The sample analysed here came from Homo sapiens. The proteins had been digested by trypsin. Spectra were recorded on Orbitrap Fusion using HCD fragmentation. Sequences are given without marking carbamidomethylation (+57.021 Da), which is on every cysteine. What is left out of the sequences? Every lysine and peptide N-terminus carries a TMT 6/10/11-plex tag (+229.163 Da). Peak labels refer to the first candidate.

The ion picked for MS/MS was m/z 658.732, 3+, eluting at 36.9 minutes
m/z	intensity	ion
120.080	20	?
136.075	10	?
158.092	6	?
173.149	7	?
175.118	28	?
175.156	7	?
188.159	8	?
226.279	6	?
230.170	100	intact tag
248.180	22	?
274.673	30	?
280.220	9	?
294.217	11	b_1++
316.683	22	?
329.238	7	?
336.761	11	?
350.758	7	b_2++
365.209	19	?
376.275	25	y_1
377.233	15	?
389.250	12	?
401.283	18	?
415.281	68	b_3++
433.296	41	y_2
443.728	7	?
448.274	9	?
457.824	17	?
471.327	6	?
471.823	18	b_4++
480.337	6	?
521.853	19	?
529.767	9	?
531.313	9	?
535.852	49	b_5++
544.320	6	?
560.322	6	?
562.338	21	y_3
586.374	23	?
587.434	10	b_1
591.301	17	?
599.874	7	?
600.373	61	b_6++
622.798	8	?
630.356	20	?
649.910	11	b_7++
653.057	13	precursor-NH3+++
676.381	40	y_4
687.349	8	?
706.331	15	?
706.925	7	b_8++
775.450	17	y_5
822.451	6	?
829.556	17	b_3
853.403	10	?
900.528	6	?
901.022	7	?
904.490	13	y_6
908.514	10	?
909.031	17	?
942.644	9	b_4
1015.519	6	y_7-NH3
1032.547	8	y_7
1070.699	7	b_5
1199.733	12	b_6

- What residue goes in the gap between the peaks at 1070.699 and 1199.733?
  The residue mass of glutamate (E) is 129.043, which matches the gap of 129.034.

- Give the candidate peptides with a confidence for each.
  KIEIQEVNEGK
Confidence: very high, 99%

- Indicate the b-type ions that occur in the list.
  b1, b2, b3, b4, b5, b6, b7 and b8.

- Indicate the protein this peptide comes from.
  Sperm-associated antigen 1 (SPAG1, Q07617), residues 755 to 765.

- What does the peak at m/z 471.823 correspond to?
  For m/z 471.823, the assignment is b_4++: the first 4 residues (KIEI), charge 2+.